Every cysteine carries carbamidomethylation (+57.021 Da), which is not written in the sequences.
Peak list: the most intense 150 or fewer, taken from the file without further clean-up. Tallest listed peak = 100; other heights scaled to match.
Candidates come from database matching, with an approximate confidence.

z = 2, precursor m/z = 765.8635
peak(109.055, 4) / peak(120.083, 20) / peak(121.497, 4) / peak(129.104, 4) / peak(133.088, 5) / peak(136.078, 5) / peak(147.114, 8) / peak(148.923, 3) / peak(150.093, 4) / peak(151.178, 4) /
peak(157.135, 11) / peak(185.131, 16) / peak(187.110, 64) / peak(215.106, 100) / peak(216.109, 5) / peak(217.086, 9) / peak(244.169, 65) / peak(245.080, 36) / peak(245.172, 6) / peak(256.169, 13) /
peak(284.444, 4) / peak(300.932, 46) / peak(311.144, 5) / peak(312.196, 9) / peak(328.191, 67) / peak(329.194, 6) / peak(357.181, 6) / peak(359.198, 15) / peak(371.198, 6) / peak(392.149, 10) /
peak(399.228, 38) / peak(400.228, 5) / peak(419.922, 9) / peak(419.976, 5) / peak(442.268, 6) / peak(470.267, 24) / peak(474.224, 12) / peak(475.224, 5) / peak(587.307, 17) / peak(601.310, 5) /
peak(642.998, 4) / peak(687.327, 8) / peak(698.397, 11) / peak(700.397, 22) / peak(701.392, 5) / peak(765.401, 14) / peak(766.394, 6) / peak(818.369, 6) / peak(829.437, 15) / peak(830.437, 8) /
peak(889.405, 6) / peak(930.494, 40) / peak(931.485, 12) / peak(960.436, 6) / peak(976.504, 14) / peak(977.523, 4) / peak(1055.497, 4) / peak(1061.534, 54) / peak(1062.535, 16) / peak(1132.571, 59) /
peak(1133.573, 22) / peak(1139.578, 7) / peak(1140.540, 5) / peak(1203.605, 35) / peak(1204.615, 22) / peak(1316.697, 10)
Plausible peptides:
1. DEFYFMYQLFK [0.90]
Mods: none | Calculated monoisotopic mass: 1529.6901 Da | Precursor error: +14.6 ppm | Explained intensity: 14% | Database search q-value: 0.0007 | Species: Carnobacterium divergens | Residues the ladder does not order: D1-E2, Y7-F10
What each peak is:
147.114	y1+
698.397	y5+
829.437	y6+
976.504	y7+
1139.578	y8+
245.080	b2+
392.149	b3+
129.104	y1-H2O+
217.086	a2+
120.083	imm F
136.078	imm Y
830.437	y6+ M+1
Likely interfering peptide: DVLAAMTELLDDPK (2+), giving b2+ 215.106, y2+ 244.169, b3+ 328.191, y3+ 359.198, b4+ 399.228, b5+ 470.267, y4+ 474.224, y5+ 587.307, b6+ 601.310, y6+ 700.397, y8+ 930.494, y9+ 1061.534, y10+ 1132.571, y11+ 1203.605, y12+ 1316.697

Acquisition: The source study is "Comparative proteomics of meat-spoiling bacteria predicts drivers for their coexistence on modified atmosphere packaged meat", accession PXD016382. Experimental condition: material: bacterial cells; medium: meat simulation medium; time: exponential growth phase. Proteolytic enzyme: trypsin. Peptides were fragmented with HCD and the spectra were recorded on Q Exactive HF-X.